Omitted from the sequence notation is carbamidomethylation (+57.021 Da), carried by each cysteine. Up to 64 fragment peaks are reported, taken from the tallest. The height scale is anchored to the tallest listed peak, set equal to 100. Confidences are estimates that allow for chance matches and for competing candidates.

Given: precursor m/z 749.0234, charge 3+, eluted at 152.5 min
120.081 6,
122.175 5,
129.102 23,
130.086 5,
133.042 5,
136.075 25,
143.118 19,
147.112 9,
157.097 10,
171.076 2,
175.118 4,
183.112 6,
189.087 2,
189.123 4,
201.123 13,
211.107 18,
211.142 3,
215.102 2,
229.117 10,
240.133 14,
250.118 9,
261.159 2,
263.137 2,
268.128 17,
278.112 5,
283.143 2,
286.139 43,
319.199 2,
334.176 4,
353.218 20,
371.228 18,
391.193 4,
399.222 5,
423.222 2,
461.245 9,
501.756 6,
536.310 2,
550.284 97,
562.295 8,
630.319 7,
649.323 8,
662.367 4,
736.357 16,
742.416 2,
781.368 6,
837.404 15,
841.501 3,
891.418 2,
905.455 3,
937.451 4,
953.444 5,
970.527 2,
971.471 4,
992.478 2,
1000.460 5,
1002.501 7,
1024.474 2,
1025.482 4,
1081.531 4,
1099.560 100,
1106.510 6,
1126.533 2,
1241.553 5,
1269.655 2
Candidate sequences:
  KLLQMAGVEDCYTSSTGQTR, 90%
Mods: only the fixed ones | Calculated mass: 2244.0515 Da | Precursor mass error: -1.4 ppm | Bonds covered: 10 of 19 | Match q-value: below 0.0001 | Protein: Small ribosomal subunit protein uS5 (TRIADDRAFT_37229, B3RPU7) | Observed mass: 2244.048 Da
Peaks accounted for: 133.042: imm C(cam); 136.075: imm Y; 175.118: y1+; 461.245: y4+; 562.295: y5+; 649.323: y6+; 736.357: y7+; 742.416: b7+; 837.404: y8+; 841.501: b8+; 970.527: b9+; 1000.460: y9+

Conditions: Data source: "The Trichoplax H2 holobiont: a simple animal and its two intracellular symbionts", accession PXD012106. Species of origin: Trichoplax sp. H2. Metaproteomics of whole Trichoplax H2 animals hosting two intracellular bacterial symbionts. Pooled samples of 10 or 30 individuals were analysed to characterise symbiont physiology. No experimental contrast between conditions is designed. The digest was prepared with trypsin. MS instrument: Q Exactive | fragmentation: HCD.